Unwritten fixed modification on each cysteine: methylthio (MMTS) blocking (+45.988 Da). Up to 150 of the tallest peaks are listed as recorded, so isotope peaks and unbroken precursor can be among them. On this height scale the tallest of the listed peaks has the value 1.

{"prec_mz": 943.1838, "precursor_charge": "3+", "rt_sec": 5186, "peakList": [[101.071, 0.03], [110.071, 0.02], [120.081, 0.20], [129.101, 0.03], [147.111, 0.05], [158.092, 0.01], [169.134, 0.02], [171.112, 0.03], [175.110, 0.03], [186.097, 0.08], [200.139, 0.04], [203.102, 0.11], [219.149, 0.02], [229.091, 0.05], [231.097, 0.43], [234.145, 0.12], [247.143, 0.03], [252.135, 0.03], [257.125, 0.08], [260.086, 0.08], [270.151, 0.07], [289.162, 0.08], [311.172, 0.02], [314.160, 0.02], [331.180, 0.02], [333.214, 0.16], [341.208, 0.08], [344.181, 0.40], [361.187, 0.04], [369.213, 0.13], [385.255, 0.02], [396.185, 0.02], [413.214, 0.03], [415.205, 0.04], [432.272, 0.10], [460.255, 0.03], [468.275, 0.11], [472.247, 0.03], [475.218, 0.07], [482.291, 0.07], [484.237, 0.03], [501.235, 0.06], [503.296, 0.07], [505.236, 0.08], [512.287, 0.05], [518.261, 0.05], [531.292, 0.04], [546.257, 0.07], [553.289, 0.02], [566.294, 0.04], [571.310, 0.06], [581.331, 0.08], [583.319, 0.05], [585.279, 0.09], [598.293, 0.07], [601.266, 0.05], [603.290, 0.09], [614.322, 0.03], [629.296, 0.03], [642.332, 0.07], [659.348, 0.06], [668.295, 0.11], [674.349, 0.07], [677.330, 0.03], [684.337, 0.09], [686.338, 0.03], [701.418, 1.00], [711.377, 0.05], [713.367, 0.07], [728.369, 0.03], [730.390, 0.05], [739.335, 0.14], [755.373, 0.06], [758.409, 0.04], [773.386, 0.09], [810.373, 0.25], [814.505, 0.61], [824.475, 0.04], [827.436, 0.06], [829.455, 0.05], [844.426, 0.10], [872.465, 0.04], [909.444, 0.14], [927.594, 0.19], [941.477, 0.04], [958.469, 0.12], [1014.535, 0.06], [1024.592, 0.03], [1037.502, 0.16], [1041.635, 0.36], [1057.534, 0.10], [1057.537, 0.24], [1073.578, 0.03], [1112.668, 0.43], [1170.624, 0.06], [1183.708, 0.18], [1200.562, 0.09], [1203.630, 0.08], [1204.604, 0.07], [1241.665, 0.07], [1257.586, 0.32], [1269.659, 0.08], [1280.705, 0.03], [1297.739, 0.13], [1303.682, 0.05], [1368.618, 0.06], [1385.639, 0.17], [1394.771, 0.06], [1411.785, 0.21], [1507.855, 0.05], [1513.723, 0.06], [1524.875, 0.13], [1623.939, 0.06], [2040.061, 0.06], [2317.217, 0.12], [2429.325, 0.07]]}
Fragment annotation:
120.081,F immonium
129.101,y1-H2O+
147.111,y1+
171.112,int. VA
203.102,a2+
219.149,int. VF-CO
231.097,b2+
234.145,y2+
247.143,int. VF
257.125,int. AAN
333.214,y3+
344.181,b3+
361.187,int. NVF
369.213,int. PTAV
413.214,int. INNA
460.255,int. NVFV
475.218,b4+
518.261,a5+
546.257,b5+
585.279,b6-H2O+
603.290,b6+
684.337,b7-H2O+
701.418,y7+
755.373,b8-H2O+
773.386,b8+
814.505,y8+
844.426,b9+
927.594,y9+
958.469,b10+
1024.592,y10-NH3+
1041.635,y10+
1057.534,b11+
1112.668,y11+
1183.708,y12+
1204.604,b12+
1280.705,y13-NH3+
1297.739,y13+
1303.682,b13+
1394.771,y14-NH3+
1411.785,y14+
1507.855,y15-NH3+
1524.875,y15+
1623.939,y16+
Ranked matches: {"TELMAGVAANVFVINNAANILPTAVVSK": "secure, 99%"}
Explained intensity: 57% | Cleavages seen: 22 of 27 | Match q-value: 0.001 | Stretches of unproven order: T1-E2, V7-A8, P22-V25

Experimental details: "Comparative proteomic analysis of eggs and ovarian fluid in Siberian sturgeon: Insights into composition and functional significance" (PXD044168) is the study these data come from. The analysed material came from Acipenser baerii. The proteins were cleaved with trypsin. What were the spectra measured on? Orbitrap Exploris 480.